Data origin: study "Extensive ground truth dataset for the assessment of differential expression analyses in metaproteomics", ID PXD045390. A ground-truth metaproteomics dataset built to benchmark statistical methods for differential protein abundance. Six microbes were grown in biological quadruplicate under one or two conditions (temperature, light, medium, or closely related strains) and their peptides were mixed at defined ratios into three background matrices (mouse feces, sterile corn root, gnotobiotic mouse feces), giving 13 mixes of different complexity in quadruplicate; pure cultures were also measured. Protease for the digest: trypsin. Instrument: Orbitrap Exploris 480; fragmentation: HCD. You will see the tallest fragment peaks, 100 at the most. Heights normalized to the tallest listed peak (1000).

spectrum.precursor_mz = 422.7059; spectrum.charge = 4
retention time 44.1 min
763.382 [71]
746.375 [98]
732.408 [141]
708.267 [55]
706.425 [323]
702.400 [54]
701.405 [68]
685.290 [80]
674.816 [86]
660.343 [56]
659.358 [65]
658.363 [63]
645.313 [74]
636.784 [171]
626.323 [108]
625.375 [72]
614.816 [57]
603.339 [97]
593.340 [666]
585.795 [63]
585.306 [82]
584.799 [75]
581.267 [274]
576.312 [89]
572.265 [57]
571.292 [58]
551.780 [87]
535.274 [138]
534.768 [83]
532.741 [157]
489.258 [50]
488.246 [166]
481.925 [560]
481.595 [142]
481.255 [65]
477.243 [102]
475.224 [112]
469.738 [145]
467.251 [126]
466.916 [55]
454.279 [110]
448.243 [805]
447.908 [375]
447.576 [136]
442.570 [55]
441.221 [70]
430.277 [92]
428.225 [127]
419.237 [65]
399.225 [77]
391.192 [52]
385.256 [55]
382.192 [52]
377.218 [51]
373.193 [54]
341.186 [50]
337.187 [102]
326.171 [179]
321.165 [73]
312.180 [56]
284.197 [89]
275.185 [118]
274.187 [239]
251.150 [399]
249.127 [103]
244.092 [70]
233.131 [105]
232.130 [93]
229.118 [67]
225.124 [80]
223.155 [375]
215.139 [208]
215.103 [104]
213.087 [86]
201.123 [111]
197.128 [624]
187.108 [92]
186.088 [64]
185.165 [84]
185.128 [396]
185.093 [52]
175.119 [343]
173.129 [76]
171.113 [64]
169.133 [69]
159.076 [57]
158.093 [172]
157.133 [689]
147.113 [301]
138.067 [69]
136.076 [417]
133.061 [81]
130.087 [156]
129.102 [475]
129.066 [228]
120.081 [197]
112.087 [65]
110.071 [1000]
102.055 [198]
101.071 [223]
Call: ALVDQPDADHGDIGHK (confidence 99%)
PTMs: none
Elemental formula: C71H110N22O26
Theoretical neutral mass: 1686.7962 Da
Mass error: -1.0 ppm
Intensity explained: 28%
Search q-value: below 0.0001
Order not fixed by the main ion series: A1-L2, A8-D9, G11-D12, I13-H15
Fragment annotation:
* 147.113 = y1
* 454.279 = y4
* 626.323 = y6
* 763.382 = y7
* 382.192 = y7++
* 475.224 = y9++
* 532.741 = y10++
* 581.267 = y11++
* 185.128 = b2
* 284.197 = b3
* 399.225 = b4
* 129.102 = y1-H2O
* 130.087 = y1-NH3
* 373.193 = y7-H2O++
* 572.265 = y11-H2O++
* 636.784 = y12-NH3++
* 157.133 = a2
* 101.071 = imm. Q
* 110.071 = imm. H